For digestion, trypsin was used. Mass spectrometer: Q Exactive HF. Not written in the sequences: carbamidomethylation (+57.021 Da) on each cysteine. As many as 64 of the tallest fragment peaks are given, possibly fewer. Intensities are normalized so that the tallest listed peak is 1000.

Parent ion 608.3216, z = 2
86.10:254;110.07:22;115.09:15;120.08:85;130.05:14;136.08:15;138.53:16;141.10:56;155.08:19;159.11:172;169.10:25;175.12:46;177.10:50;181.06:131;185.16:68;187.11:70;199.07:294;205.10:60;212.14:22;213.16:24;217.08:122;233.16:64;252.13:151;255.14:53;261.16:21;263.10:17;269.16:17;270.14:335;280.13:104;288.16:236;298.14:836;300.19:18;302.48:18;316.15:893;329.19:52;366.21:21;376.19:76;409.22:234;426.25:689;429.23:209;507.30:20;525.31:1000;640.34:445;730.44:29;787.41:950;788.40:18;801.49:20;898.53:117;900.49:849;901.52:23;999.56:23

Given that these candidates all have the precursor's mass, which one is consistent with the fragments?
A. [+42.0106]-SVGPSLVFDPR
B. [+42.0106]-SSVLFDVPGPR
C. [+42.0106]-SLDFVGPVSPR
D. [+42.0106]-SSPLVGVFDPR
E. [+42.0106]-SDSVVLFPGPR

B, that is, [+42.0106]-SSVLFDVPGPR.

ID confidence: secure
Peak assignments:
- y1, 175.12
- y3, 329.19
- y4, 426.25
- y5, 525.31
- y6, 640.34
- y7, 787.41
- y8, 900.49
- y9, 999.56
- b1, 130.05
- b2, 217.08
- b3, 316.15
- b4, 429.23
- y2-NH3, 255.14
- y4-NH3, 409.22
- b2-H2O, 199.07
- b3-H2O, 298.14
- a3, 288.16
- int(PG), 155.08
- int(SV-CO), 159.11
- int(SV-H2O), 169.10
- int(VL-CO), 185.16
- int(SV), 187.11
- int(VL), 213.16
- int(LF-CO), 233.16
- int(PGP), 252.13
- int(LF), 261.16
- int(FD), 263.10
- int(SVL), 300.19
- int(LFD), 376.19
- imm L/I, 86.10
- imm F, 120.08